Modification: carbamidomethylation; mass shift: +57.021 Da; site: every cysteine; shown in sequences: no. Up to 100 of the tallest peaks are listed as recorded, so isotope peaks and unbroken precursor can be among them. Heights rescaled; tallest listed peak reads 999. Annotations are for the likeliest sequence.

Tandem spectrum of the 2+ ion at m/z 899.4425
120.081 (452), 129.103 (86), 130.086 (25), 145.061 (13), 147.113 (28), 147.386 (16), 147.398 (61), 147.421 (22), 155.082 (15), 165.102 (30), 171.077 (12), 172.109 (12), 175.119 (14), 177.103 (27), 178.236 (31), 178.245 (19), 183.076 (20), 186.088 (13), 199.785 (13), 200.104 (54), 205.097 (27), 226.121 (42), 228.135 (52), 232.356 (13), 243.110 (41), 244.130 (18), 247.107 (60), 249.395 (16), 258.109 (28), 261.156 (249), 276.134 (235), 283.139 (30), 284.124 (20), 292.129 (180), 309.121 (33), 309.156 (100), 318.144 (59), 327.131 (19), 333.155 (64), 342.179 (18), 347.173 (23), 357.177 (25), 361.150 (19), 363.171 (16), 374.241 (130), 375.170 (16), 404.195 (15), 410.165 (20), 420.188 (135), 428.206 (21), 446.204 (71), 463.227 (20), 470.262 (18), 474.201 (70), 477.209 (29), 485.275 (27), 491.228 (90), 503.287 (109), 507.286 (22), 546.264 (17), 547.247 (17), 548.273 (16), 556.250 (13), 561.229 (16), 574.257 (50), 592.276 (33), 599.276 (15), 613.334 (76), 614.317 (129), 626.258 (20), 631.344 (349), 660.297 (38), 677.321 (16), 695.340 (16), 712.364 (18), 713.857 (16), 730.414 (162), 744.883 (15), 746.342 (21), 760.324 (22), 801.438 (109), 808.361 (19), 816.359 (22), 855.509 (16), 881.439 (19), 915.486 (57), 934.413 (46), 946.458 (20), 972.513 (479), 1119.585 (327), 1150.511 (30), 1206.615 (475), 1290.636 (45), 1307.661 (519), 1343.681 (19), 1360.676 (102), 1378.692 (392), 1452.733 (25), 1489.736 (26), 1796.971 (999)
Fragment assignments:
147.113 y1+ +K
261.156 y2+ +N
374.241 y3+ +I
503.287 y4+ +E
631.344 y5+ +Q
730.414 y6+ +V
801.438 y7+ +A
915.486 y8+ +N
972.513 y9+ +G
1119.585 y10+ +F
1206.615 y11+ +S
1307.661 y12+ +T
1378.692 y13+ +A
145.061 b2+ +SG
292.129 b3+ +F
420.188 b4+ +Q
491.228 b5+ +A
592.276 b6+ +T
129.103 y1-H2O+
130.086 y1-NH3+
244.130 y2-NH3+
485.275 y4-H2O+
613.334 y5-H2O+
614.317 y5-NH3+
1290.636 y12-NH3+
1360.676 y13-H2O+
1489.736 y14-NH3+
744.883 y14-H2O++
474.201 b5-NH3+
574.257 b6-H2O+
808.361 b8-H2O+
1150.511 b12-NH3+
172.109 int(QA-CO)
177.103 int(GF-CO)
186.088 int(NA)
200.104 int(QA)
205.097 int(GF)
228.135 int(VQ)
243.110 int(GNA)
258.109 int(QE)
276.134 int(FQ)
333.155 int(GFQ)
342.179 int(GNAV)
347.173 int(FQA)
357.177 int(VQE)
404.195 int(GFQA)
470.262 int(VQEI)
120.081 imm(F)
Interpretation: SGFQATSFGNAVQEINK [0.99]
PTMs: none | Elemental formula: C78H120N22O27 | Monoisotopic mass: 1796.8693 Da | Error: +0.6 ppm | Intensity explained: 71% | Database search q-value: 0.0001 | Residues the ladder does not order: S1-G2

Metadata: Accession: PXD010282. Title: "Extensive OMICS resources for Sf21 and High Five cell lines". Organisms in this study: Spodoptera frugiperda and Trichoplusia ni. Experimental condition: strain: High Five; material: cells; extract: tryptic peptides, high pH reversed-phase prefractionated; method: MaxQuant Andromeda peak list, HCD FTMS. Digest: trypsin. The software merged each recognised isotope cluster into one peak at charge 1.